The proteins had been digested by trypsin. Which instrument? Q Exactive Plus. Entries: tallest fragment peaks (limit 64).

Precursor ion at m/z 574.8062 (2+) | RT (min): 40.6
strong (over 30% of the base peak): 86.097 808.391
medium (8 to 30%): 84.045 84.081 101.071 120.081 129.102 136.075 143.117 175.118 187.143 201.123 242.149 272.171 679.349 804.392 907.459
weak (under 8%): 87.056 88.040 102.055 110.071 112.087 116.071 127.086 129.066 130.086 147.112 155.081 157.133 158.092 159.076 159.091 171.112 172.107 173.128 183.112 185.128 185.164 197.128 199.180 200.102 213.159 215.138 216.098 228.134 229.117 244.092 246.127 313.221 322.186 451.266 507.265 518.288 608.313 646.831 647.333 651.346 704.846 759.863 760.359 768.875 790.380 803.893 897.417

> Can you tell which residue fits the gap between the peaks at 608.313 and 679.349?
The difference is 71.036, which corresponds to alanine (A), residue mass 71.037.

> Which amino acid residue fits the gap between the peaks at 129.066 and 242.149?
For a gap of 113.083, the match is leucine or isoleucine (L/I), with residue mass 113.084.

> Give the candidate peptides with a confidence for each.
- AGLVEATNAFR | confident

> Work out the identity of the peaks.
84.045: imm. E-H2O, 86.097: imm. L/I, 87.056: imm. N, 101.071: a2, 102.055: imm. E, 112.087: imm. R-NH3, 120.081: imm. F, 129.066: b2, 143.117: internal GL-CO, 158.092: y1-NH3, 171.112: internal GL, 175.118: y1, 185.164: internal LV-CO, 201.123: internal VE-CO, 213.159: internal LV, 216.098: internal TN, 229.117: internal VE, 242.149: b3, 322.186: y2, 507.265: y4, 608.313: y5, 679.349: y6, 790.380: y7-H2O, 808.391: y7, 907.459: y8

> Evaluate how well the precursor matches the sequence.
From the calculated m/z, 574.8066, an error of -0.6 ppm follows.